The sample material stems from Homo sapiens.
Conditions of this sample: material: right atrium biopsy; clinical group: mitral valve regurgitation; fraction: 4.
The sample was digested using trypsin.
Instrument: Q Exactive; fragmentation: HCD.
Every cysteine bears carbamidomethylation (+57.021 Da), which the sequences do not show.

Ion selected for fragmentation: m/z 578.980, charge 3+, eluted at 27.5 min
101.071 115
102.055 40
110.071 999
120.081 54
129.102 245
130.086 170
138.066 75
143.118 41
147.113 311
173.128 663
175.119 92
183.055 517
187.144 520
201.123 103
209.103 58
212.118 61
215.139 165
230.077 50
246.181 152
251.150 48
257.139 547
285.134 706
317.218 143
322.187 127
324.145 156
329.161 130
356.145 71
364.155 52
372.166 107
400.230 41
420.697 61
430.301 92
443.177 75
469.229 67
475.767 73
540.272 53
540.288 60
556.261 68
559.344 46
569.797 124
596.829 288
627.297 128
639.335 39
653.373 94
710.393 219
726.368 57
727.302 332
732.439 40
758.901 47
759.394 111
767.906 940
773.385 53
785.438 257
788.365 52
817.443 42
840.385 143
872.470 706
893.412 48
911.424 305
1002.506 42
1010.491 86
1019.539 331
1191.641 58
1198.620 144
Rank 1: TVDNLLEVSARHPQR - almost certain
Modified residues: none | Chemical formula: C73H123N25O24 | Calculated mass: 1733.9173 Da | Protein match: Heat shock protein beta-2 (HSPB2, Q16082) | Position in protein: 92-106 | Protein's organism: Homo sapiens | Neutral mass: 1733.918 Da
Ions assigned:
175.12: y1+
400.23: y3+
475.77: y8++
540.29: y9++
596.83: y10++
653.37: y11++
710.39: y12++
767.91: y13++
817.44: y14++
201.12: b2+
758.90: y13-H2O++
759.39: y13-NH3++
639.34: b6-NH3+
173.13: a2+
101.07: immonium Q
102.06: immonium E
110.07: immonium H